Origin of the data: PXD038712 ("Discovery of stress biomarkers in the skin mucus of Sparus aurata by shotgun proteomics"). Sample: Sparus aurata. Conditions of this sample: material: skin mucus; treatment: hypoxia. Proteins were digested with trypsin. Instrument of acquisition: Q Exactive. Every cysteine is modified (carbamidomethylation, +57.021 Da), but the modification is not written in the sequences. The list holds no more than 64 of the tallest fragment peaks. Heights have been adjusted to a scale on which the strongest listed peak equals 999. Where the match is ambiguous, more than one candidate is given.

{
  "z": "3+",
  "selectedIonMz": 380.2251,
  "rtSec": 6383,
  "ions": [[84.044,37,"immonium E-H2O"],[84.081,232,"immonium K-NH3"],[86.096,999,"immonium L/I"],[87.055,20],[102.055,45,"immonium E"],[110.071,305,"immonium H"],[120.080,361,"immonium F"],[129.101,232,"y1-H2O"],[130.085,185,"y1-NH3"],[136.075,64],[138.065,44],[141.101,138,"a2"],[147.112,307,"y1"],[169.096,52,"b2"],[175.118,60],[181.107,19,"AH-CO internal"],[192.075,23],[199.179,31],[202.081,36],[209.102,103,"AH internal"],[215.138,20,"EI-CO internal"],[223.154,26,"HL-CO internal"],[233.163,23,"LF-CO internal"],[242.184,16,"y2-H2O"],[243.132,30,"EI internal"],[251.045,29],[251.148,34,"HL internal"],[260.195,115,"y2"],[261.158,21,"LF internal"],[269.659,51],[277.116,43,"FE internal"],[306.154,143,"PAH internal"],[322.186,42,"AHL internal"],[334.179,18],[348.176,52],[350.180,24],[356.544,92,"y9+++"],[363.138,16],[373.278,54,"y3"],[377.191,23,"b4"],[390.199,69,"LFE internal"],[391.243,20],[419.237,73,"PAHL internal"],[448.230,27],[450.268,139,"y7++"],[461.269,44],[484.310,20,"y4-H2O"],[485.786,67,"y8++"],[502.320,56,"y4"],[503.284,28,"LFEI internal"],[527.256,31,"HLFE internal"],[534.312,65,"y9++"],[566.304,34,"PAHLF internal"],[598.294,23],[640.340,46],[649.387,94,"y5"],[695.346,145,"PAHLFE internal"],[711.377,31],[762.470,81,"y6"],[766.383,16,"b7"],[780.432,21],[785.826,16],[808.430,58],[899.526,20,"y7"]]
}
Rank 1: APAHLFEIIK, probability 99%
Mods: none
Chemical formula: C55H87N13O13
Calculated monoisotopic mass: 1137.6546 Da
Bonds covered: 9 of 9
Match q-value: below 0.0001
Neutral mass: 1137.653 Da
Order taken from the database: none